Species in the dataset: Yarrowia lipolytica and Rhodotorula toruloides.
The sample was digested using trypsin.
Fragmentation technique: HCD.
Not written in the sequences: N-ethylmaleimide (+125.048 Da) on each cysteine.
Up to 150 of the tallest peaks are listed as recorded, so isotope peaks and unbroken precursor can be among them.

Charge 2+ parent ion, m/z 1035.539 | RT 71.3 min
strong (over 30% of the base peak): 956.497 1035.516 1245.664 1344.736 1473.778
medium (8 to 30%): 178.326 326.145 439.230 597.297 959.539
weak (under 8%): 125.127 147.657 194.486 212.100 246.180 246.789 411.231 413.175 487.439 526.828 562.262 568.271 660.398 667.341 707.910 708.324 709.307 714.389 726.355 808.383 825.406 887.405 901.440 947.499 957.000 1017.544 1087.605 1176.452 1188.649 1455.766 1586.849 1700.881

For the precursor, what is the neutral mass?
It comes to 2069.063 Da, via (m/z − 1.00728) × 2.

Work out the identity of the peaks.
y12 at 1245.664 | y18++ at 956.497 | y14 at 1473.778 | y13 at 1344.736 | b6 at 597.297 | y9 at 959.539 | int PNNI at 439.230 | int PNN at 326.145 | y18-H2O++ at 947.499 | b8 at 825.406 | int PNNIE at 568.271 | y11 at 1188.649 | y10 at 1087.605 | b8-NH3 at 808.383 | y6 at 660.398 | b7-NH3 at 709.307 | int PNNIEV at 667.341 | y16 at 1700.881 | b7 at 726.355 | y14-H2O at 1455.766 | int PN at 212.100 | y2 at 246.180 | int SPNN at 413.175 | y15 at 1586.849 | y18++ 13C at 957.000 | b7-H2O at 708.324

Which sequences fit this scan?
ASPNNIEVGTQADLSDLVVK
Conf.: near certain, 99%